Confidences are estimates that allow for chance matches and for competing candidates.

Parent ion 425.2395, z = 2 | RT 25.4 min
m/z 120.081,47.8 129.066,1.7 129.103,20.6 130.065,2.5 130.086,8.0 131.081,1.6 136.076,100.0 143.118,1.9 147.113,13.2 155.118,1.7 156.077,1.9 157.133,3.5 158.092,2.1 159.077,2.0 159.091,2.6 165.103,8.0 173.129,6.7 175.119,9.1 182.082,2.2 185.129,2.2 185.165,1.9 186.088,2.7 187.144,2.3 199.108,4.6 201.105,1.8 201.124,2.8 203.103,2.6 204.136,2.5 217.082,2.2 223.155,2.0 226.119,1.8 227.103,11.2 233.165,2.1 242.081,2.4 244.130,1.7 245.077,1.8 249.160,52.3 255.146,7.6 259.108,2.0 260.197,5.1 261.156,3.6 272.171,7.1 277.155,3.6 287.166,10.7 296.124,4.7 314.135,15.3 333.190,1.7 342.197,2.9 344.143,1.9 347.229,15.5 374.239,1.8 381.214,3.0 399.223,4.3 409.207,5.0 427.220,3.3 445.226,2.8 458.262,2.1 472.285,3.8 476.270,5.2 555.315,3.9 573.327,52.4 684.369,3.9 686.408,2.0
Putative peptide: YLPESLK
Estimated probability: 99%
Calculated monoisotopic mass: 848.4644 Da; Precursor mass error: +0.1 ppm; Cleavages seen: 6 of 6; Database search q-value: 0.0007; Precursor neutral mass: 848.464 Da; Residues the ladder does not order: none
Ion assignments: {"147.113": "y1", "260.197": "y2", "347.229": "y3", "476.270": "y4", "573.327": "y5", "287.166": "y5(2+)", "686.408": "y6", "277.155": "b2", "129.103": "y1-H2O", "130.086": "y1-NH3", "458.262": "y4-H2O", "555.315": "y5-H2O", "249.160": "a2", "173.129": "int. SL-CO", "199.108": "int. PE-CO", "201.124": "int. SL", "217.082": "int. ES", "227.103": "int. PE", "296.124": "int. PES-H2O", "314.135": "int. PES", "427.220": "int. LPES", "136.076": "imm Y"}

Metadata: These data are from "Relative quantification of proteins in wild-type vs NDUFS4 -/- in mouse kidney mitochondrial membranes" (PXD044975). Source species: Mus musculus. Conditions of this sample: material: kidney mitochondrial membranes; genotype: wild type; health: healthy; time: age 4-5 weeks. Proteolysis: trypsin. The peptide ions were fragmented by HCD; the mass spectrometer was Q Exactive HF.